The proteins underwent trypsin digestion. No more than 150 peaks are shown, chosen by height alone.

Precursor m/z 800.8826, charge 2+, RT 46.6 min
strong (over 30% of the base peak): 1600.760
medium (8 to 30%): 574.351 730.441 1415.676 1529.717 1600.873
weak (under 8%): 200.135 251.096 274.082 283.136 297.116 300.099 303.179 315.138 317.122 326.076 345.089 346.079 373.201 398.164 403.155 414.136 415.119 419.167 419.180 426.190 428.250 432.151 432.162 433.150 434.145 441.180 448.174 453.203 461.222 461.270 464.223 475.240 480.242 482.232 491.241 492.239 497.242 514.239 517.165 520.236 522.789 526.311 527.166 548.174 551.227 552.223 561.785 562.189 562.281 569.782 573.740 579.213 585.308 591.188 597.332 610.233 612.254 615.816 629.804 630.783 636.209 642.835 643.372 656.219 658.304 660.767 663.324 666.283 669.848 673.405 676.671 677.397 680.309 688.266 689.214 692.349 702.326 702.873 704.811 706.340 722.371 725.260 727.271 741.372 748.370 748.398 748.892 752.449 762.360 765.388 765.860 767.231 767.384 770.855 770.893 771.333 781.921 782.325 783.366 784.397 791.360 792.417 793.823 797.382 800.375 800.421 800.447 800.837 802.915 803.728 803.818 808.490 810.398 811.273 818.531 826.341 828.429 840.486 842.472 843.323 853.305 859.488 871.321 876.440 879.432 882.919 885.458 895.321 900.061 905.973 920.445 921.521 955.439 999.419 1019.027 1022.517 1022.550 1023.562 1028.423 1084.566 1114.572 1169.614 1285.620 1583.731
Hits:
1. AGM[Carbamidomethyl]DFYEGVLEGKK (0.30)
2. [Carbamidomethyl]-AGMDFYEGVLEGKK (0.15)
Same sequence; the site is what is uncertain.
Fragment annotation, assuming the first:
1600.760 → precursor
730.441 → y7
1529.717 → y13
574.351 → y5
859.488 → y8
1022.550 → y9
585.308 → y10²⁺
579.213 → b5
432.151 → b4
853.305 → b7-H2O
317.122 → b3
1023.562 → y9 M+1
551.227 → a5
1169.614 → y10
461.270 → y4
871.321 → b7
414.136 → b4-H2O
673.405 → y6
843.323 → a7